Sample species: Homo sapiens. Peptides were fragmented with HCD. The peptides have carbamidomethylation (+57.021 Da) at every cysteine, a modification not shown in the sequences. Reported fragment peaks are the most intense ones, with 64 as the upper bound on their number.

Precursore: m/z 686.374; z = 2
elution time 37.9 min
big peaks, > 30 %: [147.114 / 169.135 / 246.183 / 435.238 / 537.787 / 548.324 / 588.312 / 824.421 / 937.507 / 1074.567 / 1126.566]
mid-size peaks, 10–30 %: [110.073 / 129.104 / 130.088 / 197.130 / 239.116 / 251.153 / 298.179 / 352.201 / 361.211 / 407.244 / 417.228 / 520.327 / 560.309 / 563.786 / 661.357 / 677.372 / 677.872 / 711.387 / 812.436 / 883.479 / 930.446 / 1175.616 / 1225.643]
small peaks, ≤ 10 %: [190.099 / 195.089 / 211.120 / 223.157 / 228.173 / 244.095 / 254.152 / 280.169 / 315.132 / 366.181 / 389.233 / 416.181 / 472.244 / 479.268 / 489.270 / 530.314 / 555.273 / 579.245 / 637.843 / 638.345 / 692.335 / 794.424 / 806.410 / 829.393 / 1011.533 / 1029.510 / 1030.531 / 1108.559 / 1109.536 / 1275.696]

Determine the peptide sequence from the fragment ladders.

The 2+ precursor ion, m/z 686.374, has neutral mass 1370.733 Da.

In the y series, reading runs from the C-terminus and begins at water plus a proton (19.018):
y1 147.114: +128.096 = K
y2 246.183: +99.069 = V
y3 361.211: +115.028 = D
y4 489.270: +128.059 = Q
y5 560.309: +71.039 = A
y6 661.357: +101.048 = T
y7 824.421: +163.064 = Y
y8 937.507: +113.086 = L/I
y9 1074.567: +137.060 = H
y10 1175.616: +101.049 = T
Difference between MH+ and the last y ion: 196.12 = a gap that could be P + V

b ladder from the N-terminus, baseline proton = 1.007:
b2 197.130: +196.123 = a gap that could be P + V
b3 298.179: +101.049 = T
b4 435.238: +137.059 = H
b5 548.324: +113.086 = L/I
b6 711.387: +163.063 = Y
b7 812.436: +101.049 = T
b8 883.479: +71.043 = A
b9 1011.533: +128.054 = Q
b10 1126.566: +115.033 = D
Taking water and the last b ion from MH+ leaves 227.16 = a gap that could be K + V

That gives [196.123 Da]THLYTAQDVK; these steps do not settle the rest. L stands for leucine or isoleucine, which have the same mass.

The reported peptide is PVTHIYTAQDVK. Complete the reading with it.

196.123 = PV (calculated 196.121)
The whole peptide comes to 1370.719 Da, against 1370.733 measured.

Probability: 99%
Fragment annotation:
  110.073 Imm-H
  129.104 y1-H2O
  130.088 y1-NH3
  147.114 y1
  169.135 a2
  197.130 b2
  211.120 int. TH-CO
  223.157 int. HI-CO
  228.173 y2-H2O
  239.116 int. TH
  244.095 int. QD
  246.183 y2
  251.153 int. HI
  280.169 b3-H2O
  298.179 b3
  315.132 int. AQD
  352.201 int. THI
  361.211 y3
  407.244 a4
  416.181 int. TAQD
  417.228 b4-H2O
  435.238 b4
  472.244 y4-NH3
  489.270 y4
  520.327 a5
  530.314 b5-H2O
  537.787 y9++
  548.324 b5
  555.273 b10-NH3++
  560.309 y5
  563.786 b10++
  588.312 y10++
  637.843 y11++
  638.345 y11++ isotope
  661.357 y6
  677.372 p-H2O++
  677.872 p-H2O++ isotope
  711.387 b6
  794.424 b7-H2O
  806.410 y7-H2O
  812.436 b7
  824.421 y7
  883.479 b8
  937.507 y8
  1011.533 b9
  1074.567 y9
  1108.559 b10-H2O
  1109.536 b10-NH3
  1126.566 b10
  1175.616 y10